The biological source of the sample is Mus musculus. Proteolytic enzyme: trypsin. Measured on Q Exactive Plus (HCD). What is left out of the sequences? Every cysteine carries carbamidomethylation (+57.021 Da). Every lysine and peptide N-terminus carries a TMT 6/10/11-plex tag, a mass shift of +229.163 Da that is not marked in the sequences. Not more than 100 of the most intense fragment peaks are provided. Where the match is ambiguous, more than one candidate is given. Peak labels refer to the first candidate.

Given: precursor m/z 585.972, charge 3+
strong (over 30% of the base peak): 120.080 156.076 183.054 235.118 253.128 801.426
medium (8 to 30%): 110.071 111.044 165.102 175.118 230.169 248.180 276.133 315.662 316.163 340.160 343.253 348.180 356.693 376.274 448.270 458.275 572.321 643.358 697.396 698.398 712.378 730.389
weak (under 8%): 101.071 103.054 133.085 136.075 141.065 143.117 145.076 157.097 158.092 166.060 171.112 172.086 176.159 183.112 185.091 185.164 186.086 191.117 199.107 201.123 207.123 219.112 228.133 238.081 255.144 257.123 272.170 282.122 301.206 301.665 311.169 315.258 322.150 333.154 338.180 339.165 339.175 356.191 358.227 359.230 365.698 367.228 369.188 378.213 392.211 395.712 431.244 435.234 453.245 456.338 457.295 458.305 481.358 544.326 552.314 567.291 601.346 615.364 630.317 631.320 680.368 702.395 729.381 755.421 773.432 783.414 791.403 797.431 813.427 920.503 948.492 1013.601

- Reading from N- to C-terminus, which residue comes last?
  The residue is histidine (H).

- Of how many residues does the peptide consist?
  15 residues in total.

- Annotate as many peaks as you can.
  - imm. Q, 101.071
- imm. H, 110.071
- imm. F, 120.080
- internal-AV-CO, 143.117
- y(1), 156.076
- internal-SP-CO, 157.097
- internal-NA-CO, 158.092
- internal-AV, 171.112
- internal-IS-H2O, 183.112
- internal-SP, 185.091
- internal-NA, 186.086
- internal-AF-CO, 191.117
- internal-IS, 201.123
- internal-AF, 219.112
- internal-GAV, 228.133
- tag ion, 230.169
- y(2)-H2O, 235.118
- y(2), 253.128
- internal-QGA, 257.123
- internal-FQ, 276.133
- a(1), 315.258
- y(3)-H2O, 322.150
- internal-FQG, 333.154
- y(3), 340.160
- b(1), 343.253
- internal-QGAV, 356.191
- y(8)-H2O^2, 395.712
- y(4)-H2O, 435.234
- y(4), 453.245
- b(2), 458.275
- a(3), 544.326
- y(5), 552.314
- b(3), 572.321
- a(4), 615.364
- b(4), 643.358
- y(7), 680.368
- a(5), 702.395
- b(5)-H2O, 712.378
- b(5), 730.389
- a(6), 773.432
- b(6)-H2O, 783.414
- y(8)-NH3, 791.403
- b(6), 801.426
- a(7), 920.503
- b(7), 948.492

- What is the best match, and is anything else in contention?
  LDNASAFQGAVISPH
P(correct): 90%
Other possibilities: n/a